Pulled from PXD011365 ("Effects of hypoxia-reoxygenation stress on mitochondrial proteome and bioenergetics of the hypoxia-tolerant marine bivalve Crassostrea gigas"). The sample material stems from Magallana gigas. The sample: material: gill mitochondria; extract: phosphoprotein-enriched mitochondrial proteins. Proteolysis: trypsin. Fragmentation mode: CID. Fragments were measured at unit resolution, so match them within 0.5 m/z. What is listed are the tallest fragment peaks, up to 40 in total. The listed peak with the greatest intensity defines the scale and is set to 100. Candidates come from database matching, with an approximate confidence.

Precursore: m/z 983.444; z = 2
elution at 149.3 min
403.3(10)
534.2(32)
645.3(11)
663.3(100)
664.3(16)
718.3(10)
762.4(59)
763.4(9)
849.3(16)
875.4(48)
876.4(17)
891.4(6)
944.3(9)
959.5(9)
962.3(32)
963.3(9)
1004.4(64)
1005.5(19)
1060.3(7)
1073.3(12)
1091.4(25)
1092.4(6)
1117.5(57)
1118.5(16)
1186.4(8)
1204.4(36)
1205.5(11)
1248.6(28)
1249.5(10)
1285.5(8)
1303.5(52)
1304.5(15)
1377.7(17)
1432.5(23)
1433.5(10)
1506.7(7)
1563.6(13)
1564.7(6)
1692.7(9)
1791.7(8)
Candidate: ADASDEEMLELVEMEVR (prob. 99%)
Backbone bonds with an ion: 12 of 16
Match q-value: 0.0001
Neutral mass: 1964.873 Da
Fragment ions:
403.3: y(3)
534.2: y(4)
663.3: y(5)
762.4: y(6)
875.4: y(7)
1004.4: y(8)
1117.5: y(9)
1248.6: y(10)
1377.7: y(11)
1506.7: y(12)
718.3: b(7)
849.3: b(8)
962.3: b(9)
1091.4: b(10)
1204.4: b(11)
1303.5: b(12)
1432.5: b(13)
1563.6: b(14)
1692.7: b(15)
1791.7: b(16)
645.3: y(5)-H2O
944.3: b(9)-H2O
1073.3: b(10)-H2O
1186.4: b(11)-H2O
1285.5: b(12)-H2O
664.3: y(5) M+1
763.4: y(6) M+1
876.4: y(7) M+1
963.3: b(9) M+1
1005.5: y(8) M+1
1092.4: b(10) M+1
1118.5: y(9) M+1
1205.5: b(11) M+1
1249.5: y(10) M+1
1304.5: b(12) M+1
1433.5: b(13) M+1
1564.7: b(14) M+1